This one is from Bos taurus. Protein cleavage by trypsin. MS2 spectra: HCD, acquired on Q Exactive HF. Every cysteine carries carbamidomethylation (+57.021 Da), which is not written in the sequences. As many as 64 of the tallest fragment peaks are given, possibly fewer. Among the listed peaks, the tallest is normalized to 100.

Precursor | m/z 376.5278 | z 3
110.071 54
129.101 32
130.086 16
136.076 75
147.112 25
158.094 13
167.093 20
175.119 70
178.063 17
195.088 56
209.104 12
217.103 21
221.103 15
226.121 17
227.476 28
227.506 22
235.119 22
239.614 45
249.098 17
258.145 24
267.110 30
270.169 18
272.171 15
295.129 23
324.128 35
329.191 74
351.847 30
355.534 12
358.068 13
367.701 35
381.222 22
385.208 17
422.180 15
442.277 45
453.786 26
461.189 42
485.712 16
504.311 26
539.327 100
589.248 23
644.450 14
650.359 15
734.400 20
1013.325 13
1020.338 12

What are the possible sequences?
* GHEHQPLGPR, probability 0.99

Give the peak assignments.
y5 = 539.327, y3 = 329.191, y1 = 175.119, b2 = 195.088, imm H = 110.071, y4 = 442.277, b4 = 461.189, b3 = 324.128, HE internal = 267.110, b5^2 = 295.129, b5 = 589.248, a2 = 167.093, y5^2 = 270.169, HE-H2O internal = 249.098, QP internal = 226.121, y6-NH3 = 650.359, y2 = 272.171, y1-NH3 = 158.094